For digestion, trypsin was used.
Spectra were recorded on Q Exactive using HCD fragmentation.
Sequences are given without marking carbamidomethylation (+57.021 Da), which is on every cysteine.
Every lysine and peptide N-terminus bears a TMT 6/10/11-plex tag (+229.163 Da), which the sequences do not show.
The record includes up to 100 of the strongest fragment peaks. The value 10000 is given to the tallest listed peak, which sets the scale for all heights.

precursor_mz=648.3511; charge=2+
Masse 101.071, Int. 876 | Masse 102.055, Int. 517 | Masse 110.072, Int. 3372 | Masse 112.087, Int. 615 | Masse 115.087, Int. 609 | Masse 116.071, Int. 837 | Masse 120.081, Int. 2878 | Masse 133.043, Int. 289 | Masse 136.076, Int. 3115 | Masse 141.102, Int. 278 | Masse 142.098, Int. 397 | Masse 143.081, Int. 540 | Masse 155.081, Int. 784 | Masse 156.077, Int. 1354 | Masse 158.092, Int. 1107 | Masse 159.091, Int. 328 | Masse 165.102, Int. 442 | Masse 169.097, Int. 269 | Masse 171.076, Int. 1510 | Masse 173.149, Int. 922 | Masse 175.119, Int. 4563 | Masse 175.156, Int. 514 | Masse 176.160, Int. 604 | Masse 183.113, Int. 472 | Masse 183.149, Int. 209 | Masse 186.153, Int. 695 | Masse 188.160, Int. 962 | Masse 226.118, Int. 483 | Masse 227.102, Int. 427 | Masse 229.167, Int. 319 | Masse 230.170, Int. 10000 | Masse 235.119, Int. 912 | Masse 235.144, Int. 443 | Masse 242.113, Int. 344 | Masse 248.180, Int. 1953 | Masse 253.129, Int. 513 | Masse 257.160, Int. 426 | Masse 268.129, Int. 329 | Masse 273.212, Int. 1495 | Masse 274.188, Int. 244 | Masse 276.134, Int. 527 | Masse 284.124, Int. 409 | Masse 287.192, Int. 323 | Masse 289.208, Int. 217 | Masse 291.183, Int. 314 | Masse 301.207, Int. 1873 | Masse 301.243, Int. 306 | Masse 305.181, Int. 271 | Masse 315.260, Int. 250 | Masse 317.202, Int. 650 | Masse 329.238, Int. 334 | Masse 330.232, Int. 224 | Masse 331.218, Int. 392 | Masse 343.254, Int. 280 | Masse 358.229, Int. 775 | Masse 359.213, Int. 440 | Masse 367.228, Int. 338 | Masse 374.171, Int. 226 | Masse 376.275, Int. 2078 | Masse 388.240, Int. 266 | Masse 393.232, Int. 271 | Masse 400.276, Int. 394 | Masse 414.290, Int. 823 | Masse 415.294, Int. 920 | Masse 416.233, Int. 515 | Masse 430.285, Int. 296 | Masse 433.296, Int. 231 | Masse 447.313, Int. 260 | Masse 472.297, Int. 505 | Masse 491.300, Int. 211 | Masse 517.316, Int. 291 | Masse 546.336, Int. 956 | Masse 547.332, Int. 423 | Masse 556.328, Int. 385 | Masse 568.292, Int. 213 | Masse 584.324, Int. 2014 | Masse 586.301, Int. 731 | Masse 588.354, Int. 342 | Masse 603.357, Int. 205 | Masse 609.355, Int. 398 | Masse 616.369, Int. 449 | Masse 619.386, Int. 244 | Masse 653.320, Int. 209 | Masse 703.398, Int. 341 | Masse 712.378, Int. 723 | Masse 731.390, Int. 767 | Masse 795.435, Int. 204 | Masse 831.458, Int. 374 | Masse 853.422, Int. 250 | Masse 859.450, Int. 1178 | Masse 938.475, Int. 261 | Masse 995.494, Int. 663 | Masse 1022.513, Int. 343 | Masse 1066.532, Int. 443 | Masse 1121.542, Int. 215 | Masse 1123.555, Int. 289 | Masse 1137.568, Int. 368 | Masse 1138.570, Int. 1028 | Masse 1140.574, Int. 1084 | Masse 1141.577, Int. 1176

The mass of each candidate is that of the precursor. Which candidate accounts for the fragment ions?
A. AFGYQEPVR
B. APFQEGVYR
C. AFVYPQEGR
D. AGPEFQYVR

D, sequence AGPEFQYVR. Totals of matched b and y ions: 5 for A, 4 for B, 4 for C and 11 for D.

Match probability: 99%
What each peak is:
Imm-Q	101.07
Imm-E	102.06
Imm-R-17	112.09
Imm-F	120.08
Imm-Y	136.08
y1-17	158.09
y1	175.12
tag ion	230.17
y2-17	257.16
a1	273.21
y2	274.19
internal GPE	284.12
b1	301.21
a2	330.23
b2	358.23
internal PEF	374.17
a4	556.33
b4	584.32
a5	703.40
y5	712.38
b5	731.39
a6	831.46
b6	859.45
y7	938.48
y8	995.49
b7	1022.51